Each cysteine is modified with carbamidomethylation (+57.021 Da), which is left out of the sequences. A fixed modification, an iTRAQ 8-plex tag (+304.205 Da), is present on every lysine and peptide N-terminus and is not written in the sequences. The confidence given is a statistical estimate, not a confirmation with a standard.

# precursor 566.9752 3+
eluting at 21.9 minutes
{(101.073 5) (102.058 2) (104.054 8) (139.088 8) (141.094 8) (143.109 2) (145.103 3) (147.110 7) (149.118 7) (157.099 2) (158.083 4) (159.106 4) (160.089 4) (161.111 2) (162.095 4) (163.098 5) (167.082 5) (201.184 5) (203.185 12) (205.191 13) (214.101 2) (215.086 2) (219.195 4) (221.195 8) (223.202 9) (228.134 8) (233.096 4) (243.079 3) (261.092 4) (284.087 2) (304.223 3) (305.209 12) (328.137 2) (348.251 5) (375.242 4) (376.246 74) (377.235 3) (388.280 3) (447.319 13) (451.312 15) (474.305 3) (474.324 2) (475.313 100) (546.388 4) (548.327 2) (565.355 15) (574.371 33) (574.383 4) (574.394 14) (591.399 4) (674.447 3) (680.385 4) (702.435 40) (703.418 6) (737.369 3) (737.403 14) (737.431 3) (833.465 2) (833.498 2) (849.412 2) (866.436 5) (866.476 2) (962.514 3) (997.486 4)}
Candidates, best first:
1. AVVQMEGDNK 99%
Molecular formula: C58[13C]14H123N19[15N]2O23S
Precursor error: -11.4 ppm
Matched intensity: 58%
From protein: Fatty acid-binding protein, liver (FABP1, A0ABI7W134)
Residues: 91-100
Neutral mass: 1697.904 Da
Order taken from the database: none
Ions assigned: 451.31 y1; 565.36 y2; 680.39 y3; 737.40 y4; 866.44 y5; 997.49 y6; 376.25 b1; 475.31 b2; 574.38 b3; 702.44 b4; 833.50 b5; 962.51 b6; 548.33 y2-NH3; 849.41 y5-NH3; 348.25 a1; 447.32 a2; 546.39 a3; 674.45 a4; 104.05 imm. M; 305.21 cleaved tag

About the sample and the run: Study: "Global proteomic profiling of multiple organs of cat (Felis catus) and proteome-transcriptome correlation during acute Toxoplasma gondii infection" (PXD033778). Sampled organism(s): Felis catus. Experimental condition: time: 7 days post-infection. Proteins were digested with trypsin. Note that the instrument was TripleTOF 5600.